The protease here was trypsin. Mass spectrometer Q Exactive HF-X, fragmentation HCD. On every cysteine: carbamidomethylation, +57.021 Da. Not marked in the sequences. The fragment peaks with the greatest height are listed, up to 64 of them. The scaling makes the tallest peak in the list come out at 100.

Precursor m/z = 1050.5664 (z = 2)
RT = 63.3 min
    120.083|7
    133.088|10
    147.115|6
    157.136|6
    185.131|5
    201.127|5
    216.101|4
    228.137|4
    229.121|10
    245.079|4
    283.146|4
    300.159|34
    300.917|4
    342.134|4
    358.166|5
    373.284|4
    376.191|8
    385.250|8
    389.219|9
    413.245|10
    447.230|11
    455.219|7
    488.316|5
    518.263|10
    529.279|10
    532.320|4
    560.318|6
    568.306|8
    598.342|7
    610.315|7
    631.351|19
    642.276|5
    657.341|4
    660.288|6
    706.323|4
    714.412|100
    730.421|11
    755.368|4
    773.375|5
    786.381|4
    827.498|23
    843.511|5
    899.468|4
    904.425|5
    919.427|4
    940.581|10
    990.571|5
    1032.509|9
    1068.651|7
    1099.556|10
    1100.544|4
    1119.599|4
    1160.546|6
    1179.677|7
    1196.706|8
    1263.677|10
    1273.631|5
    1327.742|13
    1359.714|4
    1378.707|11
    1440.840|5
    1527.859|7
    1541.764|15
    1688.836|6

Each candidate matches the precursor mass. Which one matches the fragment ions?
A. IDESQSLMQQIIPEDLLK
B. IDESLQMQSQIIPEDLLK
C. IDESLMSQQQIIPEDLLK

A = IDESQSLMQQIIPEDLLK. Count the b and y ions that match: 17 for A, 10 for B and 12 for C.

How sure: 0.99
Interpreted peaks: [(147.115, "y1"), (201.127, "a2"), (216.101, "internal-SQ"), (229.121, "b2"), (245.079, "internal-DE"), (342.134, "internal-PED"), (358.166, "b3"), (373.284, "y3"), (455.219, "internal-IPED"), (488.316, "y4"), (568.306, "internal-PEDLL"), (642.276, "b6-H2O"), (660.288, "b6"), (714.412, "y6"), (755.368, "b7-H2O"), (773.375, "b7"), (827.498, "y7"), (904.425, "b8"), (940.581, "y8"), (1068.651, "y9"), (1160.546, "b10"), (1179.677, "y10-NH3"), (1196.706, "y10"), (1273.631, "b11"), (1327.742, "y11"), (1440.840, "y12"), (1527.859, "y13")]
Apparently also in the isolation window: AIDLFYDGSEFLVLENQK, 2+, precursor 1051.05. Ions: b2 185.131, b3 300.159, y3 389.219, b4 413.245, y4 518.263, b5 560.318, y5 631.351, y6 730.421, y8 990.571, y11 1263.677, y12 1378.707, y13 1541.764, y14 1688.836